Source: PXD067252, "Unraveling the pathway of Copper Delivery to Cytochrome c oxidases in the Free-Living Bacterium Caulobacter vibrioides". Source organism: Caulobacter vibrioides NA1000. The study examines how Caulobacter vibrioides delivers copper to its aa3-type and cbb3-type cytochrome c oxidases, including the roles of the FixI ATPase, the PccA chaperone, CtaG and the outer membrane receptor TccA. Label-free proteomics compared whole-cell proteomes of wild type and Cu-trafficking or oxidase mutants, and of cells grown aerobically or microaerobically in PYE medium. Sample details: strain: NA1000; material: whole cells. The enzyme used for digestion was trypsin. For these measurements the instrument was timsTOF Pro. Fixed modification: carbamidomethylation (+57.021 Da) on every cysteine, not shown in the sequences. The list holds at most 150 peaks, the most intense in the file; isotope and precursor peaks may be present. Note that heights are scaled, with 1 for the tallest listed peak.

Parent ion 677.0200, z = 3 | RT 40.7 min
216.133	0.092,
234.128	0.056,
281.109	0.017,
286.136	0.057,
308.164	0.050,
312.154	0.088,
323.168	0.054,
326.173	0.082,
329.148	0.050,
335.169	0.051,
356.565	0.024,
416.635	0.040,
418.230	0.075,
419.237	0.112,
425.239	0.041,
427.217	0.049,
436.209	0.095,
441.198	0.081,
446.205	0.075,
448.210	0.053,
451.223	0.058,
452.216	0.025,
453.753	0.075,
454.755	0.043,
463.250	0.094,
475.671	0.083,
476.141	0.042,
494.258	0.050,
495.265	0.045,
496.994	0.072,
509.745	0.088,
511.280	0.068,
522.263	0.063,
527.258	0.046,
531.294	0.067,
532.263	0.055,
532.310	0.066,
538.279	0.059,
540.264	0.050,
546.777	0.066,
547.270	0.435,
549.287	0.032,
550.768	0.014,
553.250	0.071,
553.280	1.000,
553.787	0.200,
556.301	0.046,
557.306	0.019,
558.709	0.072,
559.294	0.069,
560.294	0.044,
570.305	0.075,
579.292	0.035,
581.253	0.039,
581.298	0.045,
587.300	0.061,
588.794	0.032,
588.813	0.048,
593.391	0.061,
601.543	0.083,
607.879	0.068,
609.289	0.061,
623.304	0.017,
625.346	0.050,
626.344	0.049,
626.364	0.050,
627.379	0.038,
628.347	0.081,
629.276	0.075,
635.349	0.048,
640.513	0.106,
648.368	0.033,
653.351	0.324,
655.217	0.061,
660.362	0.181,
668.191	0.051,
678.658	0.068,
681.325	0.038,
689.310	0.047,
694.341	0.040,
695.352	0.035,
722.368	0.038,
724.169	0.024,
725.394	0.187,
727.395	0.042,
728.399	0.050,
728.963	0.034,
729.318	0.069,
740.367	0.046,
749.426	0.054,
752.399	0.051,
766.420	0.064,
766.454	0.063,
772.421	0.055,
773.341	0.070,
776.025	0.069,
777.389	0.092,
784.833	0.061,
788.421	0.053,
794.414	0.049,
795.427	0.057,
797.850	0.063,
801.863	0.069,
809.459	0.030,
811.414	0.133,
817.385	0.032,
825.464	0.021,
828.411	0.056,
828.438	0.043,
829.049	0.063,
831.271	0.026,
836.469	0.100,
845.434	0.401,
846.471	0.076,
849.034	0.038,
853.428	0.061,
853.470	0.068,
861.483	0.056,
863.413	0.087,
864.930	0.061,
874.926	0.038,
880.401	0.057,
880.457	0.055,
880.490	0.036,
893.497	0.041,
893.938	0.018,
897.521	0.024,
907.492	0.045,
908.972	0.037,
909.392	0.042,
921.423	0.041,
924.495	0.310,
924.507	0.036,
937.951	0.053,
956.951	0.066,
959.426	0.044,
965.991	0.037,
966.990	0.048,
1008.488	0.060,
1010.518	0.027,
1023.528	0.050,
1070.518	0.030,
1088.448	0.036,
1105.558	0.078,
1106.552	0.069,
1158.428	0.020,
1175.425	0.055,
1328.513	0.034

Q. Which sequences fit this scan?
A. LPDVEVLSAPYGQLPDTSK
Assignment confidence: confident
Competing matches: nothing close

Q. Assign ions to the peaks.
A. y5 (547.270), y6 (660.362), y7 (788.421), y8 (845.434), y9 (1008.488), y10 (1105.558), y10^2 (553.280), y11^2 (588.794), b3 (326.173), b4 (425.239), b6 (653.351), b7 (766.420), b8 (853.470), b9 (924.495), y2-18 (216.133), y8-17 (828.411), y12-18^2 (623.304), y15-17^2 (794.414), b3-18 (308.164), b6-18 (635.349), internal PDV (312.154), internal LPDT (427.217), internal PDVE (441.198), internal PYGQ (446.205), internal PDVEV (540.264), y10^2 iso1 (553.787), y10 iso1 (1106.552)

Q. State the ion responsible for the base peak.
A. Peak at m/z 553.280, assigned y10^2: the last 10 residues (PYGQLPDTSK), charge 2+.

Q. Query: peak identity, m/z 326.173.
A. The peak at m/z 326.173 is assigned to b3, which represents the first 3 residues (LPD), charge 1+.

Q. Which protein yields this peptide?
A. phosphoserine transaminase (CCNA_03323, A0A0H3CCZ2), residues 116 to 134.

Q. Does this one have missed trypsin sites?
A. No site was missed.